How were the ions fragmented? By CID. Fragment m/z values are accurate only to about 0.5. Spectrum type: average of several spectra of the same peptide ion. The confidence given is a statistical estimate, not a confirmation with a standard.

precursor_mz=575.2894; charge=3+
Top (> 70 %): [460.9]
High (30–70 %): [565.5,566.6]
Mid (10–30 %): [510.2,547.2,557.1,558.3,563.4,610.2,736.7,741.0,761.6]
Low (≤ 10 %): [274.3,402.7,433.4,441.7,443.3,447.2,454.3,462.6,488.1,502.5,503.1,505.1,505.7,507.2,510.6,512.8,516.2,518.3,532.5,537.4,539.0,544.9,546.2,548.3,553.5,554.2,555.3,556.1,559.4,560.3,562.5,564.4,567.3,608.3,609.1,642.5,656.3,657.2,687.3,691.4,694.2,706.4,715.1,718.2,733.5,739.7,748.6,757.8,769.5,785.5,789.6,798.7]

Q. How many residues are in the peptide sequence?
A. 16 residues.

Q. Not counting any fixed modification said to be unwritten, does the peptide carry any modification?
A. Modifications to report: none.

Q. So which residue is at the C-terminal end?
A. The residue is lysine (K).

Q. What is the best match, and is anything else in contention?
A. GAVNYLSVPEFPTDSK - 0.99

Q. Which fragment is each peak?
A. y_5 (547.2), y_8^2+ (460.9), y_9^2+ (510.2), y_10^2+ (554.2), y_11^2+ (610.2), b_8^2+ (402.7), y_5 isotope (548.3)

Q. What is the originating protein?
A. Hydrogenase-2 large chain (hybC, P0ACE0), residues 278 to 293.

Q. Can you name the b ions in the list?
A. b8.

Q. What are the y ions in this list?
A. y5, y8, y9, y10 and y11.

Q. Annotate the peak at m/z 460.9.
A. m/z 460.9 corresponds to y_8^2+, i.e. the last 8 residues (PEFPTDSK), charge 2+.